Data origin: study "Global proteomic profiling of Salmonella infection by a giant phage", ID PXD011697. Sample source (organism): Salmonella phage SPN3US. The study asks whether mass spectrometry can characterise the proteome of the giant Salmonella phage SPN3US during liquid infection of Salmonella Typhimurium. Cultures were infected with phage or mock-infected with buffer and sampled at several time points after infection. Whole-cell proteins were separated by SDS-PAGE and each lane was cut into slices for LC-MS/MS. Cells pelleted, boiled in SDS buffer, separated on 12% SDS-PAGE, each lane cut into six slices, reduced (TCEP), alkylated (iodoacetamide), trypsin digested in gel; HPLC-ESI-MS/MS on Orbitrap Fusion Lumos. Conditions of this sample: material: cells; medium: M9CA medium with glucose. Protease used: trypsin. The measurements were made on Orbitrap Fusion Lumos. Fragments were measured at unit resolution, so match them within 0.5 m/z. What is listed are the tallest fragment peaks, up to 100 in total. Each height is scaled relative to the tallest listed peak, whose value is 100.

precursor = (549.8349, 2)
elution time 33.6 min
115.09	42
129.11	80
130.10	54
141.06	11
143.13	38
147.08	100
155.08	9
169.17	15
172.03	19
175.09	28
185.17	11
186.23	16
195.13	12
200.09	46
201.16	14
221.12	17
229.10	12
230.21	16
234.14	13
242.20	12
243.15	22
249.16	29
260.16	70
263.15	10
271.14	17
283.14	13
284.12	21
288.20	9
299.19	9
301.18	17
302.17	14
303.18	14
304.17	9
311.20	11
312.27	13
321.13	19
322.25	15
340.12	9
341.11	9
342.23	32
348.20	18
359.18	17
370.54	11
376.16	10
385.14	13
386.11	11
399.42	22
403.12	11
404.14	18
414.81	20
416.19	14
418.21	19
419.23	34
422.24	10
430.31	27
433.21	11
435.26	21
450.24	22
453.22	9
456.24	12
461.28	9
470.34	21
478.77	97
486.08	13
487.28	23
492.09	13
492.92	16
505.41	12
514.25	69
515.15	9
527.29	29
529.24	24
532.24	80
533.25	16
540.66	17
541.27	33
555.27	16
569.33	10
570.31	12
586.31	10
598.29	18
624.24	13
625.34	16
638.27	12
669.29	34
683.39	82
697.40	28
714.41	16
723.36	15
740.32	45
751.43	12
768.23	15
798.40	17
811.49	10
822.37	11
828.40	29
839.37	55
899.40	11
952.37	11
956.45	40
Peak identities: 147.08 [y1]; 260.16 [y2]; 359.18 [y3]; 430.31 [y4]; 529.24 [y5]; 714.41 [y6]; 828.40 [y7]; 899.40 [y8]; 956.45 [y9]; 478.77 [y9^2+]; 514.25 [y10^2+]; 143.13 [b2]; 200.09 [b3]; 271.14 [b4]; 385.14 [b5]; 570.31 [b6]; 669.29 [b7]; 740.32 [b8]; 839.37 [b9]; 952.37 [b10]; 129.11 [y1-H2O]; 723.36 [b8-NH3]; 822.37 [b9-NH3]; 115.09 [a2]; 172.03 [a3]; 243.15 [a4 or y2-NH3]
Possible peptides:
1) AAGANK[Carbamidomethyl]VAVIK, probability 90%
Elemental formula: C48H87N15O14 | Mass error: -0.4 ppm | Explained intensity: 42% | Cleavages seen: 10 of 10 | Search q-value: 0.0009 | Measured neutral mass: 1097.655 Da | Residues the ladder does not order: none